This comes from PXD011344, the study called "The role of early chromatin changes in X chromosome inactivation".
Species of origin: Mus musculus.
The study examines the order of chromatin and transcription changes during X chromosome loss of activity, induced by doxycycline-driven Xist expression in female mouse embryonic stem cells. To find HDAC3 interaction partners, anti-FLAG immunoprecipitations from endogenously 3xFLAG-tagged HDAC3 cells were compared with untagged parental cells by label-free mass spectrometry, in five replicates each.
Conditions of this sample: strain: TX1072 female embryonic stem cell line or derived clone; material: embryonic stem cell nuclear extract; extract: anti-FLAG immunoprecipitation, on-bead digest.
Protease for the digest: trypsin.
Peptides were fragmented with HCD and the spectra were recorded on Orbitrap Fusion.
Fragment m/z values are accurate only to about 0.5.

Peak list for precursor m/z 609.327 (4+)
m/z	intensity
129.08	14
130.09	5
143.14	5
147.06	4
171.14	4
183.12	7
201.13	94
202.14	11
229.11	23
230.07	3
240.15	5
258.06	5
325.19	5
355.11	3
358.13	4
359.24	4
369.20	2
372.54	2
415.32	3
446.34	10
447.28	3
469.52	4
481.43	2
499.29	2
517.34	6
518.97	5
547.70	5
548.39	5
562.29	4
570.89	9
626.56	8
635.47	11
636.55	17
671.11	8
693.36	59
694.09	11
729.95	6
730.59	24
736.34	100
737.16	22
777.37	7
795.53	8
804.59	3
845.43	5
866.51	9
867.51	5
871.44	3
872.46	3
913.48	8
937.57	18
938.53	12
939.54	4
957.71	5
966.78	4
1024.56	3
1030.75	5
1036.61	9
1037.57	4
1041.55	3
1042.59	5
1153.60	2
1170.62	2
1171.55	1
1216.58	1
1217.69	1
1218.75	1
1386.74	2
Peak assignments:
| m/z | ion |
|---|---|
| 129.08 | y1-H2O |
| 147.06 | y1 |
| 201.13 | a2 |
| 229.11 | b2 |
| 358.13 | b3 |
| 415.32 | b4 |
| 517.34 | y4 |
| 518.97 | y9++ |
| 562.29 | b10-H2O++ |
| 693.36 | y18+++ |
| 736.34 | y19+++ |
| 777.37 | y6-H2O |
| 795.53 | y6 |
| 866.51 | y7 |
| 867.51 | y7 13C |
| 937.57 | y8 |
| 938.53 | y8 13C |
| 1036.61 | y9 |
| 1037.57 | y9 13C |
Possible peptides:
#1 DLEGLSQRLEEKVAAYDKLEK | secure
Molecular formula: C106H176N28O37
Share of listed intensity explained: 59%
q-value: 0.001
Organism: Mus musculus
Residues whose order the peaks leave open: D1-L2, L5-K12, Y16-D17, K18-E20